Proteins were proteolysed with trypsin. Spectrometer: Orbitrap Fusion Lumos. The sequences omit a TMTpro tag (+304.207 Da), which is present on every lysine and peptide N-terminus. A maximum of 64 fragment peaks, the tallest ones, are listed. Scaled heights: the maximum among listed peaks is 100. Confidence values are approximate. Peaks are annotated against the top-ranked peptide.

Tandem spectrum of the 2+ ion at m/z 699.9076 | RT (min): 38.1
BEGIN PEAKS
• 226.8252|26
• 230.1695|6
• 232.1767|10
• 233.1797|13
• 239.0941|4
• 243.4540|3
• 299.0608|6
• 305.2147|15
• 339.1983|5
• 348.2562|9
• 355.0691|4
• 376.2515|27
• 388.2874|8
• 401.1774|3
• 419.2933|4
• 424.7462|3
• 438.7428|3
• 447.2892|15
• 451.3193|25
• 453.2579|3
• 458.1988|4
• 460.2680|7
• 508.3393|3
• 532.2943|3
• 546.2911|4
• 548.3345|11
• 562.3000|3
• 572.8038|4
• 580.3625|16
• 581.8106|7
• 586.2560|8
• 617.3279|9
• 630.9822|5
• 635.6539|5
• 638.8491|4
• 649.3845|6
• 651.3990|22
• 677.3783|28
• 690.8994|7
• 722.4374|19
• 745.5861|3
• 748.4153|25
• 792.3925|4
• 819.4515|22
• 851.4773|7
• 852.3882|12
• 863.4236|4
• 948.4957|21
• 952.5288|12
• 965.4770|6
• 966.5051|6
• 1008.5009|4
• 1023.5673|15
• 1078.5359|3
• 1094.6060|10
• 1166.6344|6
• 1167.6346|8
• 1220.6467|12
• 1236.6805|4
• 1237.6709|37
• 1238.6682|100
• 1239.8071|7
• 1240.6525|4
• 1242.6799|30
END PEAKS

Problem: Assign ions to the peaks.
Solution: 451.32 is y1 +K; 580.36 is y2 +E; 651.40 is y3 +A; 722.44 is y4 +A; 851.48 is y5 +E; 952.53 is y6 +T; 1023.57 is y7 +A; 376.25 is b1 +A; 447.29 is b2 +A; 548.33 is b3 +T; 677.38 is b4 +E; 748.42 is b5 +A; 819.45 is b6 +A; 948.50 is b7 +E; 348.26 is a1; 419.29 is a2; 649.38 is a4; 690.90 is p-H2O²⁺; 305.21 is intact tag

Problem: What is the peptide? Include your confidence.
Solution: AATEAAEK - near certain, 99%

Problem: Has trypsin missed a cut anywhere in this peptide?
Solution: The peptide contains none.

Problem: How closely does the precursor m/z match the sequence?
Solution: The error is -0.4 ppm, given a calculated m/z of 699.9078.

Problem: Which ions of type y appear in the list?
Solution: y1, y2, y3, y4, y5, y6 and y7.

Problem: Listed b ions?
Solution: b1, b2, b3, b4, b5, b6 and b7.